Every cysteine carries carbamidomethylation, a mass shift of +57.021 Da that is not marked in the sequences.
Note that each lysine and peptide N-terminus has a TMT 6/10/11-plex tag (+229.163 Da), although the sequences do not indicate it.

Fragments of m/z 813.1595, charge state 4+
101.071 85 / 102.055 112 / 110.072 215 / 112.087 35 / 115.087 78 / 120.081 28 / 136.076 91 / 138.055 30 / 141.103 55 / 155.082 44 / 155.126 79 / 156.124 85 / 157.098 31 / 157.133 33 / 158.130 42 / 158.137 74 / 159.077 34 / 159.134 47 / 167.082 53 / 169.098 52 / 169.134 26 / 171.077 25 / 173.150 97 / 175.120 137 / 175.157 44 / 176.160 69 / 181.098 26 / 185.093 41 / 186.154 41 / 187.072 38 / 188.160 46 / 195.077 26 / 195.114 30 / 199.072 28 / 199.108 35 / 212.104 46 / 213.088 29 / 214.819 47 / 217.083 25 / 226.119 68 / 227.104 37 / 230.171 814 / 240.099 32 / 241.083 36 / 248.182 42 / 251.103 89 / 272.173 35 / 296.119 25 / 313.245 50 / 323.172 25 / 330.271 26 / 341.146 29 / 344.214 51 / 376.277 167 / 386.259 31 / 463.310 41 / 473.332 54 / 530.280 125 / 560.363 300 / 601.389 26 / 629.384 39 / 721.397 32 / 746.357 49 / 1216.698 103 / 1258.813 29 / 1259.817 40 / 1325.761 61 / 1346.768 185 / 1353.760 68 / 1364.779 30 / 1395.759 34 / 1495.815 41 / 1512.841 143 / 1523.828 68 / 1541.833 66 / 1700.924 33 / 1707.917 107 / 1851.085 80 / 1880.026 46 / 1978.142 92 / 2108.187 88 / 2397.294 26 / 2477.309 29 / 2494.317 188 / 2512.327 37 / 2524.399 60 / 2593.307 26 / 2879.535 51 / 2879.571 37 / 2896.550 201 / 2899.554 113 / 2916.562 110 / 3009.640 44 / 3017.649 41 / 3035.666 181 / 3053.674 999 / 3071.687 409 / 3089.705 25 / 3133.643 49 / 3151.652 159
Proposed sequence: NADSEIKHSTPS(ph)PTRYSLS(ph)PSK
Estimated probability: 0.65
Other contenders: NADSEIKHSTPS(ph)PTRYS(ph)LSPSK (confidence 0.10); NADSEIKHSTPS(ph)PT(ph)RYSLSPSK (confidence 0.10); NADSEIKHST(ph)PSPTRYSLS(ph)PSK (confidence 0.05)
Protein's organism: Homo sapiens
Measured neutral mass: 3248.609 Da
Annotation (top candidate): 102.055: E immonium, 110.072: H immonium, 112.087: R-NH3 immonium, 136.076: Y immonium, 230.171: cleaved tag, 272.173: y3-NH3^2, 344.214: b1, 376.277: y1, 463.310: y2, 530.280: b3, 560.363: y3, 629.384: y4-H3PO4, 746.357: b5, 1216.698: b7, 1325.761: a8, 1346.768: y10-H3PO4, 1353.760: b8, 1523.828: b10-H2O, 1541.833: b10, 1707.917: b12-H3PO4

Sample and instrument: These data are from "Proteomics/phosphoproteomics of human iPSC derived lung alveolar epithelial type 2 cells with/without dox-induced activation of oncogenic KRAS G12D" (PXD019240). The sample under study is from Homo sapiens. Conditions of this sample: strain: iPSC line with NKX2-1 GFP and SFTPC tdTomato reporters; material: iPSC-derived alveolar epithelial type 2 cells; genotype: doxycycline-inducible KRAS G12D in AAVS1; extract: phosphopeptide enrichment; tmt mix: doxycycline vs vehicle. Peptides were generated by digestion with trypsin. The mass spectrometer was Q Exactive HF-X. These are deconvoluted peaks, so an ion of higher charge, the precursor included, can appear at its 1+ m/z.